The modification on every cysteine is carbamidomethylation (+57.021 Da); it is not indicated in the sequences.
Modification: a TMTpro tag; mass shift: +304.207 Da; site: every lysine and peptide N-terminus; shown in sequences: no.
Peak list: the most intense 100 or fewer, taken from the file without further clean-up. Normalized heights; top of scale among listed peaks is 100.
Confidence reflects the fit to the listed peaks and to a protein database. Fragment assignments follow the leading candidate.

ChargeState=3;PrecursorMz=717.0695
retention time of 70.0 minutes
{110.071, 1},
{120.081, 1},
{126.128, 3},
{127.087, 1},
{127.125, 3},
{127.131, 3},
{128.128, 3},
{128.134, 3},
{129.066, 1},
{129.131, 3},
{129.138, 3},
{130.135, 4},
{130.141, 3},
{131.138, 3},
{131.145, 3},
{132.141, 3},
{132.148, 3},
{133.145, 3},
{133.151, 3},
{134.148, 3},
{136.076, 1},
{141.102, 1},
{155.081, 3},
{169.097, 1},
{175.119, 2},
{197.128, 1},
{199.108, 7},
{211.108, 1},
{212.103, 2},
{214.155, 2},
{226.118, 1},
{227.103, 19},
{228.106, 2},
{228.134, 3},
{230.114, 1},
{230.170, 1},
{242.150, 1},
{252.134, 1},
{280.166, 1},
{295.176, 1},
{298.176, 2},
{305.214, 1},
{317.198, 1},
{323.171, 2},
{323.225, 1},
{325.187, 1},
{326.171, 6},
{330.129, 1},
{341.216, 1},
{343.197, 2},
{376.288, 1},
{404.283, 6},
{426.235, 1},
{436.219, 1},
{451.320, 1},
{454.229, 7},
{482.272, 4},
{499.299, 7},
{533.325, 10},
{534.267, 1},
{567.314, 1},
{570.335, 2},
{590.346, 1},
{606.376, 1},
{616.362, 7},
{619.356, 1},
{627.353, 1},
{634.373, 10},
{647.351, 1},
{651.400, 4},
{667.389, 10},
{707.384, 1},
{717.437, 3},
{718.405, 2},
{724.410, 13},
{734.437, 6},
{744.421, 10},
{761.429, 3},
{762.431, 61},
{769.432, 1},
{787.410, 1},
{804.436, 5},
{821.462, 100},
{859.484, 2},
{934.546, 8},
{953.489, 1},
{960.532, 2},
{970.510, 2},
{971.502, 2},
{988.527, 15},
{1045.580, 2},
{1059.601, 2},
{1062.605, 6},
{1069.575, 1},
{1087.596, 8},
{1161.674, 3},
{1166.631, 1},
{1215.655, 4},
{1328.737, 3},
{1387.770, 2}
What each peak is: 175.119 y1 +R, 499.299 y4 +PNI, 570.335 y5 +A, 667.389 y6 +P, 724.410 y7 +G, 821.462 y8 +P, 934.546 y9 +L, 1062.605 y10 +Q, 1161.674 y11 +V, 1387.770 y13 +PE, 404.283 b1 +V, 533.325 b2 +E, 634.373 b3 +T, 762.431 b4 +Q, 859.484 b5 +P, 988.527 b6 +E, 1087.596 b7 +V, 1215.655 b8 +Q, 1328.737 b9 +L, 482.272 y4-NH3, 707.384 y7-NH3, 804.436 y8-NH3, 1045.580 y10-NH3, 616.362 b3-H2O, 744.421 b4-H2O, 970.510 b6-H2O, 1069.575 b7-H2O, 376.288 a1, 606.376 a3, 734.437 a4, 960.532 a6, 1059.601 a7, 127.087 internal PG-CO, 141.102 internal PA-CO, 155.081 internal PG, 169.097 internal PA, 199.108 internal PE-CO, 212.103 internal PN, 214.155 internal QL-CO, 226.118 internal QP, 227.103 internal PE, 228.134 internal VQ, 230.114 internal TQ, 242.150 internal QL, 252.134 internal PGP, 323.171 internal PGPA, 325.187 internal PNI, 326.171 internal PEV, 341.216 internal VQL, 454.229 internal QPEV, 534.267 internal PGPAPN, 567.314 internal PEVQL, 305.214 whole tag, 126.128 reporter, 127.125 reporter, 127.131 reporter, 128.128 reporter, 128.134 reporter, 129.131 reporter, 129.138 reporter, 130.135 reporter, 130.141 reporter, 131.138 reporter, 131.145 reporter, 132.141 reporter, 132.148 reporter, 133.145 reporter, 133.151 reporter, 134.148 reporter, 228.106 internal PE isotope
Proposed peptide: VETQPEVQLPGPAPNIR
Conf.: 0.99
Lower-ranked matches: none
Chemical formula: C89[13C]7H158N24[15N]2O29
Theoretical neutral mass: 2148.1864 Da
Precursor mass error: +0.1 ppm
Share of listed intensity explained: 92%
Cleavages seen: 14 of 16
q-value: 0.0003
Source protein: Neogenin (Neo1, P97603)
Location: 499-515
Protein's organism: Rattus norvegicus
Measured neutral mass: 2148.187 Da

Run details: Sample: Rattus norvegicus. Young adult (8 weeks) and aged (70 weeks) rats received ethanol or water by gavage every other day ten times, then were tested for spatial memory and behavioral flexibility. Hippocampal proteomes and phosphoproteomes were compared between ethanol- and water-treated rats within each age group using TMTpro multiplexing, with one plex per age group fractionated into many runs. Sample details: material: hippocampus; time: young adult (8 weeks old at start); tmt mix: ethanol gavage and water gavage rats; fraction: 19. Proteolytic enzyme: trypsin. Instrument = Q Exactive HF.